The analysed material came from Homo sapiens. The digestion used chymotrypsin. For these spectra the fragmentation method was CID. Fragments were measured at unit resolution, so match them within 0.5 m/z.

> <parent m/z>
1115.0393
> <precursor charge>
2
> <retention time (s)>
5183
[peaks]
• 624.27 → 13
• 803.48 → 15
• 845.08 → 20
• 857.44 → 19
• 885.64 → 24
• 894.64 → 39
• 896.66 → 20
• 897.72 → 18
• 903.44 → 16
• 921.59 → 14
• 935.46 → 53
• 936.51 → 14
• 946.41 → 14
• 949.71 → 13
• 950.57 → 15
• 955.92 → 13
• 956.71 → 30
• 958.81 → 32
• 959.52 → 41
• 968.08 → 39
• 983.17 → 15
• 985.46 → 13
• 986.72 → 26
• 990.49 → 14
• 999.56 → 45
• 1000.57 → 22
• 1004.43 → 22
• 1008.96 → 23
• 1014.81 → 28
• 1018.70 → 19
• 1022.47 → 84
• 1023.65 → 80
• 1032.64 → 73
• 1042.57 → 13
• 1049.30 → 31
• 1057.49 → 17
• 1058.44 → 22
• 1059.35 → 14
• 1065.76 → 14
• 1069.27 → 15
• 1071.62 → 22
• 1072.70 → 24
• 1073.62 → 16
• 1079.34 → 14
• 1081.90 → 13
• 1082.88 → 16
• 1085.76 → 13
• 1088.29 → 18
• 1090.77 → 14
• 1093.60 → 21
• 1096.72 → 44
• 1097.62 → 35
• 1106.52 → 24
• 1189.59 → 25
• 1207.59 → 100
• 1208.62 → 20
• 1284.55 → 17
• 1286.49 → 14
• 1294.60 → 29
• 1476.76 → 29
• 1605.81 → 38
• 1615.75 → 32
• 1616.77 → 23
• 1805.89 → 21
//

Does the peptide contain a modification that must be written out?
No reportable modification.

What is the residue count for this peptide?
It has 21 residues.

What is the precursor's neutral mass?
2228.064 Da, obtained as 2 × (m/z − 1.00728).

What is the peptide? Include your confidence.
  VLVSGNHDIGNTPTAETVEEF	0.99

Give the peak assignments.
624.27 y5
1022.47 y9
1294.60 y12
959.52 y18²⁺
1008.96 y19²⁺
1065.76 y20²⁺
935.46 b9
1207.59 b12
1476.76 b15
1605.81 b16
803.48 b16²⁺
1805.89 b18
903.44 b18²⁺
968.08 b19²⁺
1032.64 b20²⁺
1004.43 y9-H2O
1189.59 b12-H2O
936.51 b9 13C
1208.62 b12 13C

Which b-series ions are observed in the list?
b9, b12, b15, b16, b18, b19 and b20.